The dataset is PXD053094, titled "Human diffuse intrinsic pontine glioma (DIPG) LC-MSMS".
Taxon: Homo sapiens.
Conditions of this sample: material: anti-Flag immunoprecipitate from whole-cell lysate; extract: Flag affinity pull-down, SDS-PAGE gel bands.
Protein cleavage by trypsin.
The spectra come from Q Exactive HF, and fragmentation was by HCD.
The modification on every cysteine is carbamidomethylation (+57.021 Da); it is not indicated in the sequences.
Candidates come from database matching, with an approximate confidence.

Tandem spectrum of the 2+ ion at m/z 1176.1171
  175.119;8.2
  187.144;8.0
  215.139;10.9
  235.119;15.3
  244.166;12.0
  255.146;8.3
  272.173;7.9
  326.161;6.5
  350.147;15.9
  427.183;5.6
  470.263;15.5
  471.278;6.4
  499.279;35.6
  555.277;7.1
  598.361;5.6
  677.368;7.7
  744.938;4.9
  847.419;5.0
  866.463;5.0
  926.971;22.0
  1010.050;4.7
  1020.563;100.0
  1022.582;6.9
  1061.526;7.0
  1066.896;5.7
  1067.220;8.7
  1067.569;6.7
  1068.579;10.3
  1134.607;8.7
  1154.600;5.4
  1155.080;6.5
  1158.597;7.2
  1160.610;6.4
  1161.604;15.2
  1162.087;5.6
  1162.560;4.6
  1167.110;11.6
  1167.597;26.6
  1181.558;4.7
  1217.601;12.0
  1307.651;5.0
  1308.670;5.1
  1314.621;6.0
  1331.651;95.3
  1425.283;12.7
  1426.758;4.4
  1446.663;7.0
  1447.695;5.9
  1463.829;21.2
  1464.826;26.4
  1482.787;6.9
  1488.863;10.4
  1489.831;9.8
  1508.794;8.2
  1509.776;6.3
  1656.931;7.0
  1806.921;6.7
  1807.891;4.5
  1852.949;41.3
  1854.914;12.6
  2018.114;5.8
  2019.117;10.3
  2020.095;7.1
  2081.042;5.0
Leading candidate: GVWRPPLVDNPNYQGIWSPR
Confidence: probable
Modifications: none | Theoretical neutral mass: 2350.1971 Da | Precursor error: +9.6 ppm | Cleavages seen: 8 of 19 | Source protein: Calmegin (CLGN, O14967) | Location: 370-389 | Order not fixed by the main ion series: G1-R4, P5-V8, P11-G15, W17-S18
Interpreted peaks: y(1) at 175.119; y(2) at 272.173; y(10) at 1217.601; y(11) at 1331.651; y(12) at 1446.663; y(16) at 1852.949; y(16)^2 at 926.971; b(4) at 499.279; b(9) at 1020.563; b(10) at 1134.607; b(15)^2 at 847.419; b(16) at 1806.921; y(2)-NH3 at 255.146; y(11)-NH3 at 1314.621; prec-H2O^2 at 1167.110; prec-NH3^2 at 1167.597